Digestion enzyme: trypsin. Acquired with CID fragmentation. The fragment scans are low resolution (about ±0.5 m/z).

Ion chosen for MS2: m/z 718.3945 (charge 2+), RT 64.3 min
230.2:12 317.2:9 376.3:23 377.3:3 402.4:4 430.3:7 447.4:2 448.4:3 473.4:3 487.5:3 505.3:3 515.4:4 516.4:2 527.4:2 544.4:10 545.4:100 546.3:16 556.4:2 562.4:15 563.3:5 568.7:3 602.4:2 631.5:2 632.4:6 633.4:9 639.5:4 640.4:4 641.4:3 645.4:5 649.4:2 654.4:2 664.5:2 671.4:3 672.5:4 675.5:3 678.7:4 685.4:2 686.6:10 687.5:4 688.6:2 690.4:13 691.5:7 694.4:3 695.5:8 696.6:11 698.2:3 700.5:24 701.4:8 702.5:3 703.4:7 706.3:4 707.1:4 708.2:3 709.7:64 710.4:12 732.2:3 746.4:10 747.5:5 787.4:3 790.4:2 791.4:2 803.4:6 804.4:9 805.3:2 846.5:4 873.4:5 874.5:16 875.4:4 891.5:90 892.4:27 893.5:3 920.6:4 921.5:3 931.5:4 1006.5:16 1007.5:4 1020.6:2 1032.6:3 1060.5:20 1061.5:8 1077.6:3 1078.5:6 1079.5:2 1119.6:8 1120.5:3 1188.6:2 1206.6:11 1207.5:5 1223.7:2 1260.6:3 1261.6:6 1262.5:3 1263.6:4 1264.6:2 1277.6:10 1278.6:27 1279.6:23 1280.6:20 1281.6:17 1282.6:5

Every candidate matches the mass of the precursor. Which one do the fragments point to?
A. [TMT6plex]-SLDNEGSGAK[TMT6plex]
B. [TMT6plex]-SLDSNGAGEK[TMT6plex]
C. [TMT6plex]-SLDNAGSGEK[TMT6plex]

Option B, [TMT6plex]-SLDSNGAGEK[TMT6plex]. Looking at matched b and y ions, we get 9 for A, 19 for B and 15 for C.

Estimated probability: 0.99
What each peak is: 317.2 b1, 376.3 y1, 377.3 y1 13C, 430.3 b2, 505.3 y2, 527.4 b3-H2O, 544.4 y3-H2O, 545.4 b3, 546.3 b3 13C, 562.4 y3, 563.3 y3 13C, 632.4 b4, 633.4 y4, 690.4 y5, 691.5 y5 13C, 709.7 precursor-H2O^2, 746.4 b5, 747.5 b5 13C, 787.4 y6-NH3, 803.4 b6, 804.4 y6, 805.3 y6 13C, 873.4 y7-H2O, 874.5 b7, 875.4 b7 13C, 891.5 y7, 892.4 y7 13C, 931.5 b8, 1006.5 y8, 1007.5 y8 13C, 1060.5 b9, 1061.5 b9 13C, 1119.6 y9, 1120.5 y9 13C